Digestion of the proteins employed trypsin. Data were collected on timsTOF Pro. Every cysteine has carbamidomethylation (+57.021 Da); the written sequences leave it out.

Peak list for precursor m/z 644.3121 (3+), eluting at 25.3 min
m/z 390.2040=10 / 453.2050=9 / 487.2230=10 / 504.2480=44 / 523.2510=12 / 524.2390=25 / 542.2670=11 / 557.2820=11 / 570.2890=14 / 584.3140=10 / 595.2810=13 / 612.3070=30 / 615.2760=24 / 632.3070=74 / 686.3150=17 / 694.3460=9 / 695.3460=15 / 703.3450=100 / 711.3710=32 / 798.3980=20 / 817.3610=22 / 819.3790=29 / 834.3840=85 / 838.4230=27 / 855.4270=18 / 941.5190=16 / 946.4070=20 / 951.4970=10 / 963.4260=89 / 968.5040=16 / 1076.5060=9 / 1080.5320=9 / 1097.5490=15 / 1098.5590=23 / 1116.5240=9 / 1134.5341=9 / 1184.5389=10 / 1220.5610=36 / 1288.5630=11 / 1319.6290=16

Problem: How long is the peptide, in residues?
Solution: Number of residues: 20.

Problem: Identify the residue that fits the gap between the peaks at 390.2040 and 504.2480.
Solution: Here the gap is 114.0440, a match for asparagine (N) with its residue mass of 114.0429.

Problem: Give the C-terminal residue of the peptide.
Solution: The residue is arginine (R).

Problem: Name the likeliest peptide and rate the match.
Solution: AANAGGVAVSGLEMAQNSQR (99%)

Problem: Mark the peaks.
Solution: y3 = 390.2040; y4-NH3 = 487.2230; y4 = 504.2480; b7-NH3 = 524.2390; a8 = 584.3140; b8-NH3 = 595.2810; b8 = 612.3070; y5-NH3 = 615.2760; y5 = 632.3070; y6-NH3 = 686.3150; b9-NH3 = 694.3460; y6 = 703.3450; b9 = 711.3710; b10 = 798.3980; y7-NH3 = 817.3610; y7 = 834.3840; b11 = 855.4270; y8-NH3 = 946.4070; y8 = 963.4260; b12 = 968.5040; y9 = 1076.5060; b13-NH3 = 1080.5320; b13 = 1097.5490; y11 = 1220.5610; y12 = 1319.6290

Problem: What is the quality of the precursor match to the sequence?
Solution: Calculated m/z 644.3182 implies an error of -9.4 ppm.

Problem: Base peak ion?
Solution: m/z 703.3450 is due to y6, that is, the last 6 residues (AQNSQR), charge 1+.

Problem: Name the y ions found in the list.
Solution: y3, y4, y5, y6, y7, y8, y9, y11 and y12.